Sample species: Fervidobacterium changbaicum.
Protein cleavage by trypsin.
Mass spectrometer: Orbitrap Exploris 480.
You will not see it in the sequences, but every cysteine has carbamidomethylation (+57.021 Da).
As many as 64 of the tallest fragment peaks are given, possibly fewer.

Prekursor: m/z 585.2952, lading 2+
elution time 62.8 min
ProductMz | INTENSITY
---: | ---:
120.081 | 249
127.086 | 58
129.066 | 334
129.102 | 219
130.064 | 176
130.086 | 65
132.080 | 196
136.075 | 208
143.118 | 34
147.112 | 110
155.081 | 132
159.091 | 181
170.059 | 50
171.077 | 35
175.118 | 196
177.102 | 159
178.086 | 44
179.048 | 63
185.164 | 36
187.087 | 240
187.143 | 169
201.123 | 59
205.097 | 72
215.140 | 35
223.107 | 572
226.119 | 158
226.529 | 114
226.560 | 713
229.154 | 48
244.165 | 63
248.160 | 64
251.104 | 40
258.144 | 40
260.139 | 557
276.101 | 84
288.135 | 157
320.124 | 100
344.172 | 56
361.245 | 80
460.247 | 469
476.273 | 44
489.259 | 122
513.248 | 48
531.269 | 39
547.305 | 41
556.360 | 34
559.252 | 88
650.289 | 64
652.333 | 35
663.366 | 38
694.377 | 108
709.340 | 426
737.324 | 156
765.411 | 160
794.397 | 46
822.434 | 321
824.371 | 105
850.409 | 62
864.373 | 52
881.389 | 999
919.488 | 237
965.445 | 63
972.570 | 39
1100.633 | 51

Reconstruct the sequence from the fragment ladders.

The precursor has m/z 585.2952 and charge 2+, which gives a neutral mass of 1168.576 Da.

y series read C-terminus first; origin at water plus a proton (19.018):
y1 147.112: +128.094 = K
y2 248.160: +101.048 = T
y3 361.245: +113.085 = L/I
y4 476.273: +115.028 = D
y5 547.305: +71.032 = A
y6 694.377: +147.072 = F
y7 765.411: +71.034 = A
y8 822.434: +57.023 = G
y9 919.488: +97.054 = P
From the last y ion up to MH+: 250.10 = possibly S + Y

That gives [250.10 Da]PGAFADLTK; these steps do not settle the rest. L is written for L/I.

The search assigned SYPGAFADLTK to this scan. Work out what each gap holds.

- SY: calculated 250.095, observed 250.10
Whole peptide: calculated 1168.576 Da, measured 1168.576.

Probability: 99%
Peak labels: 147.11 [y_1 +K], 248.16 [y_2 +T], 361.25 [y_3 +L], 476.27 [y_4 +D], 547.31 [y_5 +A], 694.38 [y_6 +F], 765.41 [y_7 +A], 822.43 [y_8 +G], 919.49 [y_9 +P], 460.25 [y_9 2+], 251.10 [b_2 +SY], 129.10 [y_1-H2O], 130.09 [y_1-NH3], 223.11 [a_2], 226.12 [int PGA], 559.25 [int PGAFAD], 120.08 [F immonium], 136.08 [Y immonium]